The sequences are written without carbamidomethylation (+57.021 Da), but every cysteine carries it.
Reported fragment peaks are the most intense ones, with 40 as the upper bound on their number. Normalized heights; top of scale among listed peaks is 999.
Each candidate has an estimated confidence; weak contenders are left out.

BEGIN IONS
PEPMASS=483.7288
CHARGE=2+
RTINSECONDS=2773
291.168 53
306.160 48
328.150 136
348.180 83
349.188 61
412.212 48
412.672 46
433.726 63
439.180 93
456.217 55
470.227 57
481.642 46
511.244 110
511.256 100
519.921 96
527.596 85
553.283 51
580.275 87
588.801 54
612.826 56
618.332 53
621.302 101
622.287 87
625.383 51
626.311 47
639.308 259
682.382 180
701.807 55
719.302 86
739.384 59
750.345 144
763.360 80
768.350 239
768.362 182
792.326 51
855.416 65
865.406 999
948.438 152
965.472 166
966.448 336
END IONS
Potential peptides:
* TPEQYGGSK: almost certain, 99%
Formula: C41H63N11O16
Monoisotopic mass: 965.4454 Da
Mass error: -2.5 ppm
Cleavages seen: 5 of 8
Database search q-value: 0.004
Observed mass: 965.443 Da
Termini: one end was not made by the enzyme
Order taken from the database: Y5-G6, G7-K9
What each peak is:
865.406  y8
966.448  parent
639.308  y6
768.350  y7
750.345  y7-H2O
328.150  b3
621.302  y6-H2O
511.256  y5
439.180  b4-NH3
622.287  y6-NH3
456.217  b4
291.168  y3

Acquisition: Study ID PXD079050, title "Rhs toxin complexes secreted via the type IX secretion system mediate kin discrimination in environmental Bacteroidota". The sample was prepared from Chryseobacterium nematophagum. Protease for the digest: trypsin. Spectra from timsTOF HT.